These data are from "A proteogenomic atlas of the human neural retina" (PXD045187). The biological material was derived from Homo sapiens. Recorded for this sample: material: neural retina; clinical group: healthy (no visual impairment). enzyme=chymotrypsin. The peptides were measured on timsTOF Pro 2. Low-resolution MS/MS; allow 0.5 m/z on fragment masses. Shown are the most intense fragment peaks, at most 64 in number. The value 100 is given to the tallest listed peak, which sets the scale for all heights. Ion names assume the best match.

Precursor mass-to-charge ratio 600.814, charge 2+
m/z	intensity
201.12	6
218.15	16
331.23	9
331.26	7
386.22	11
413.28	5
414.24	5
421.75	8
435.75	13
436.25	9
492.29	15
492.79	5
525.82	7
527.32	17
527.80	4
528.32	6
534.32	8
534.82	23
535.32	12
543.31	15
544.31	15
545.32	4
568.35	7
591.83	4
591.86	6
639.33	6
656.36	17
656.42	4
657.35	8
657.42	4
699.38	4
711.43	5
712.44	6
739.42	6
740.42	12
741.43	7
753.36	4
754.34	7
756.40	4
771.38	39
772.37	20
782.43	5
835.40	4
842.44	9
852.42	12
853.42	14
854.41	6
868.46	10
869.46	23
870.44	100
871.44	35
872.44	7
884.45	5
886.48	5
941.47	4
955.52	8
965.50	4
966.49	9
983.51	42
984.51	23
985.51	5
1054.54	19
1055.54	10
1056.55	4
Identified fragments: 201.12 y2-NH3; 218.15 y2; 331.23 y3; 386.22 a4; 413.28 y4-NH3; 414.24 b4; 435.75 b8 2+; 492.29 b9 2+; 527.32 b5; 534.82 y10-H2O 2+; 591.86 precursor-H2O 2+; 639.33 b6-NH3; 656.36 b6; 753.36 b7-H2O; 754.34 b7-NH3; 771.38 b7; 772.37 b7 13C; 842.44 a8; 852.42 b8-H2O; 853.42 b8-NH3; 854.41 b8-NH3 13C; 870.44 b8; 871.44 b8 13C; 884.45 y8-NH3; 955.52 a9; 965.50 b9-H2O; 966.49 b9-NH3; 983.51 b9; 984.51 b9 13C; 1054.54 b10; 1055.54 b10 13C
Peptide: NGKNIEDVIAQ
Posterior probability: 99%
Calculated mass: 1199.6146 Da; Matched intensity: 68%; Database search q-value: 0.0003; Source protein: Large ribosomal subunit protein P2 (RPLP2, P05387); Measured neutral mass: 1199.613 Da; Cleavage: one end was not made by the enzyme; Stretches of unproven order: N1-N4